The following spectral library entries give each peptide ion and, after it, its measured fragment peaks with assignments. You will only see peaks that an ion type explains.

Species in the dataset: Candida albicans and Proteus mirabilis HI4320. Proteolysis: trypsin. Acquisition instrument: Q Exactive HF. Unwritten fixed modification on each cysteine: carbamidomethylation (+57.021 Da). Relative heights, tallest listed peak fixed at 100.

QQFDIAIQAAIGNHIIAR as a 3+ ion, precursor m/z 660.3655
120.081 100 F immonium
143.118 11 int. IG-28
157.134 28 int. IA-28
158.092 9 y1-17
171.113 22 int. IG
175.119 50 y1
185.128 21 int. IA
200.104 13 int. QA
201.124 12 int. DI-28
229.118 14 int. DI
239.114 16 b2-18
240.097 55 b2-17
242.150 63 int. IQ
246.156 10 y2
263.101 23 int. FD
271.141 15 int. QAA
300.155 18 int. DIA
309.129 9 int. GNH
313.186 31 int. AIQ
359.239 19 y3
376.189 10 int. FDI
384.223 11 int. AIQA
387.168 14 b3-17
422.212 10 int. IGNH
447.224 9 int. FDIA
472.326 22 y4
501.208 16 b4-18
502.198 26 b4-17
609.383 13 y5
614.294 17 b5-18
685.331 36 b6-18
723.423 9 y6
780.448 67 y7
798.414 9 b7-18
893.530 32 y8
964.568 32 y9
1035.606 36 y10
Match confidence: 0.99

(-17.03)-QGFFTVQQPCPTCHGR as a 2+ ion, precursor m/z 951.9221
120.081 91 F immonium
173.128 8 int. TV-28
175.119 6 y1
201.123 7 int. TV
221.129 4 int. FT-28
228.135 6 int. VQ
230.097 4 int. PC-28
231.113 30 int. FT-18
232.141 13 y2
249.124 8 int. FT
257.125 10 int. QQ
258.091 6 int. PC
288.134 6 a3
316.130 8 b3
329.181 5 int. TVQ
352.174 3 y3-17
356.193 2 int. VQQ
369.200 10 y3
435.203 19 a4
463.200 14 b4
492.710 3 y8^2
529.231 9 y4
536.249 3 a5
546.236 100 b5-18
548.230 2 y9-17^2
564.248 28 b5
630.284 4 y5
645.306 18 b6-18
663.310 3 b6
710.307 5 y6-17
727.331 32 y6
887.363 6 y7
966.394 2 y8-18
967.395 10 y8-17
984.415 100 y8
1094.458 4 y9-18
1095.451 12 y9-17
1112.474 18 y9
1223.502 12 y10-17
1240.531 17 y10
1339.616 8 y11
1440.638 2 y12
Match confidence: 0.99

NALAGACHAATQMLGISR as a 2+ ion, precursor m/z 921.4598
133.043 13 C(cam) immonium
157.134 8 int. AL-28
158.093 71 a2
175.119 36 y1
185.128 10 int. AL
186.087 96 b2
209.102 14 int. HA
245.125 10 y2-17
262.151 25 y2
270.103 8 int. CH-28
271.177 17 a3
281.162 11 b3-18
282.145 14 b3-17
298.095 19 int. CH
299.171 87 b3
369.135 14 int. ACH
370.208 12 b4
410.204 9 b5-17
432.257 43 y4
481.245 12 b6-17
498.267 13 b6
545.340 23 y5
641.270 12 b7-17
676.378 26 y6
772.375 10 y15^2
795.351 13 b8
804.435 23 y7
866.391 15 b9
905.495 43 y8
976.524 83 y9
1047.565 100 y10
1184.622 59 y11
1344.650 39 y12
1472.717 51 y14
1543.753 53 y15
Match confidence: 0.99

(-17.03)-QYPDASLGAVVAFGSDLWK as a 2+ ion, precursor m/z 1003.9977
120.081 42 F immonium
129.102 26 y1-18
136.076 25 Y immonium
147.113 35 y1
159.092 34 W immonium
228.135 18 int. GAV
284.125 87 int. PDA
333.192 58 y2
371.155 35 int. PDAS
373.170 21 int. GSDL
407.158 28 int. FGSD
446.279 30 y3
487.184 100 b4
530.221 21 a5
558.219 58 b5
627.241 29 b6-18
645.245 24 b6
705.350 52 y6
815.356 28 b8
852.422 57 y7
923.455 59 y8
1022.522 28 y9
1249.652 30 y12
Match confidence: 0.99

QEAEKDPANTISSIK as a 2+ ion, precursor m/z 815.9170
129.103 96 y1-18
130.086 28 y1-17
147.113 39 y1
169.098 9 int. PA
201.087 26 int. EA
213.087 12 int. DP
230.113 23 a2
240.098 26 b2-18
241.081 22 b2-17
244.130 10 int. KD
258.109 36 b2
260.197 19 y2
283.141 12 int. PAN
284.124 10 int. DPA
311.136 20 b3-18
312.118 23 b3-17
329.145 26 b3
347.229 21 y3
384.187 18 int. PANT
426.203 7 b8-18^2
434.261 55 y4
440.176 21 b4-18
444.208 15 int. AEKD
497.272 6 int. PANTI
547.347 11 y5
568.271 11 b5-18
584.307 7 int. PANTIS
648.391 7 y6
683.303 14 b6-18
684.285 54 b6-17
701.308 9 b6
762.432 10 y7
807.407 8 prec-17^2
833.465 6 y8
913.506 7 y9-17
930.527 100 y9
1045.557 32 y10
1067.478 7 b10-17
1173.631 15 y11
1373.707 7 y13
Match confidence: 0.99

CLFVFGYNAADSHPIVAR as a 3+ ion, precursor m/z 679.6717
120.081 58 F immonium
133.044 11 a1
136.076 48 Y immonium
175.119 18 y1
246.127 100 a2
274.122 45 b2
278.112 8 int. YN
335.133 7 int. GYN
345.225 7 y3
421.188 43 b3
555.361 50 y5
779.452 20 y7
894.476 15 y8
965.521 9 y9
1150.604 10 y11
Match confidence: 0.99